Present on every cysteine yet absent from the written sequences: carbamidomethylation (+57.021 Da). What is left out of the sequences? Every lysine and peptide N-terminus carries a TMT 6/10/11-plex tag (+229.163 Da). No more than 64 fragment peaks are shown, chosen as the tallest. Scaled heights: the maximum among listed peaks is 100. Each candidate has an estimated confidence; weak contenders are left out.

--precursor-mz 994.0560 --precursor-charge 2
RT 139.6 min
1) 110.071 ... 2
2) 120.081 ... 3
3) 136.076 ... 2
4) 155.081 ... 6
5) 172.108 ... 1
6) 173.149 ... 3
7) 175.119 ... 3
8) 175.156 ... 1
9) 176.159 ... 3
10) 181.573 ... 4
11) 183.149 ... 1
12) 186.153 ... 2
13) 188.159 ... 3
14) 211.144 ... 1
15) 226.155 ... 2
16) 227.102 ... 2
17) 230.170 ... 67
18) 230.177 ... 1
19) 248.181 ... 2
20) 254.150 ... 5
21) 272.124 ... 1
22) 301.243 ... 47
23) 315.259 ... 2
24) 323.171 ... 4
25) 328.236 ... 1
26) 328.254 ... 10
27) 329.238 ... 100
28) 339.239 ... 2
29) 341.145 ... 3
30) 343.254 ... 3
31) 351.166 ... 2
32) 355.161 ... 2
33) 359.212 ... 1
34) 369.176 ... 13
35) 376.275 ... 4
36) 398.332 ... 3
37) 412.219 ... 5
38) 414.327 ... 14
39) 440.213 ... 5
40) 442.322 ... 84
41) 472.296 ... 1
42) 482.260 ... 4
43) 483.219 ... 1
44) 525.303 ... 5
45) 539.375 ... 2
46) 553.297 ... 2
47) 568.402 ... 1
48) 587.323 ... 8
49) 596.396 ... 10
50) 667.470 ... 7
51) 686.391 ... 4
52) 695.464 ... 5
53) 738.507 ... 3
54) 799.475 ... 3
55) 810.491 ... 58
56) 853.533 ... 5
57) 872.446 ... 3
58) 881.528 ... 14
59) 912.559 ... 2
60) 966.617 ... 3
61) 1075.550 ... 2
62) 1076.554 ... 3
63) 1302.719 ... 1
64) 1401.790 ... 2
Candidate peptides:
* LEDVLIPEQQFTLGR, probability 0.90
Chemical formula: C87[13C]4H148N21[15N]O27 | Monoisotopic mass: 1986.0989 Da | Cleavages seen: 7 of 14 | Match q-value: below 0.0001 | From protein: Tyrosine-protein kinase receptor TYRO3 (Tyro3, P55144) | Residues the ladder does not order: P7-G14
Ion assignments: imm F 120.081; y1+ 175.119; cleaved tag 230.170; a1+ 315.259; b1+ 343.254; b2+ 472.296; b3+ 587.323; b4+ 686.391; b5+ 799.475; b6+ 912.559; y9+ 1075.550

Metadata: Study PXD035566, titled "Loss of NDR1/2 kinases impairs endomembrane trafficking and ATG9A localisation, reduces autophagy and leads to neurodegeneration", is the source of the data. Organism(s): Mus musculus. Protease used: trypsin. These are HCD spectra acquired on Orbitrap Eclipse.